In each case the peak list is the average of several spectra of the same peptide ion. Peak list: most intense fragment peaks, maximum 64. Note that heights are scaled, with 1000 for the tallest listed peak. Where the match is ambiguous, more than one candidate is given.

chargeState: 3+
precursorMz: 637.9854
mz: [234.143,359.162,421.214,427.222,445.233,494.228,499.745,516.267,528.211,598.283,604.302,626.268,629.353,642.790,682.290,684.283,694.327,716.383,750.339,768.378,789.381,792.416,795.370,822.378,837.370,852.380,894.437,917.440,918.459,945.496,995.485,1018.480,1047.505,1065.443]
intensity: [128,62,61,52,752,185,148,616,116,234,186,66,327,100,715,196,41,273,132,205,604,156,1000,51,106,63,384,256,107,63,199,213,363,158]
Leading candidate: NLHEMGIVTQC(+57.02)IAPSNK
ID confidence: near certain, 99%
Molecular formula: C80H134N24O26S2; Intensity explained: 64%
Assigned peaks: b7 = 795.370; y4 = 445.233; b6 = 682.290; y5 = 516.267; y7 = 789.381; b8 = 894.437; y6 = 629.353; y8 = 917.440; y9 = 1018.480; b9 = 995.485; b4 = 494.228; y4-H2O = 427.222

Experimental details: The origin of the sample is Zea mays. For these spectra the fragmentation method was CID.